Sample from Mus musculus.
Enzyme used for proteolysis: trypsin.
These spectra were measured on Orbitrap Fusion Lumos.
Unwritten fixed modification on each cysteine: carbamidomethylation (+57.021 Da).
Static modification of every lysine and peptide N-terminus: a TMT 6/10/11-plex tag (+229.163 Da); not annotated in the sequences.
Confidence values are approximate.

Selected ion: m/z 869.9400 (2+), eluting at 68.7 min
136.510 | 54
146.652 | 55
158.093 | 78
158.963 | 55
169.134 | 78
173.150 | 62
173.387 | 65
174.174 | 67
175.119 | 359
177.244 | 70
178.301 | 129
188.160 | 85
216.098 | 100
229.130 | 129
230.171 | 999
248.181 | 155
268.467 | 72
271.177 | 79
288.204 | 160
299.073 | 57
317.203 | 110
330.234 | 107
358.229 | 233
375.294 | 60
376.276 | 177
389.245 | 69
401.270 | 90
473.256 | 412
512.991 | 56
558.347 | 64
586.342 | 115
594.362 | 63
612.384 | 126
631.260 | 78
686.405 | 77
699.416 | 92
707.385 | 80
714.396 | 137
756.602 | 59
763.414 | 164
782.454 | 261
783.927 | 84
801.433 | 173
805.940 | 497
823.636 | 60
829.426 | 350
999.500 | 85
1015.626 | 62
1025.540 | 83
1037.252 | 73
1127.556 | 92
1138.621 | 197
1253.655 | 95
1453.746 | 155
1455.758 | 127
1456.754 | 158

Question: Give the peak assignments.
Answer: {"175.119": "y(1) +R", "288.204": "y(2) +L", "763.414": "y(6)", "358.229": "b(1) +Q", "473.256": "b(2) +D", "586.342": "b(3) +L", "714.396": "b(4) +Q", "829.426": "b(5) +D", "158.093": "y(1)-NH3", "271.177": "y(2)-NH3", "612.384": "y(5)-CH4SO", "699.416": "y(6)-CH4SO", "999.500": "b(7)-CH4SO", "1127.556": "b(8)-CH4SO", "330.234": "a(1)", "558.347": "a(3)", "686.405": "a(4)", "801.433": "a(5)", "230.171": "intact tag"}

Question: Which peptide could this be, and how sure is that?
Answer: QDLQDM[+15.9949]SQM[+15.9949]ILR
Est. probability: 99%
Alternative assignments: -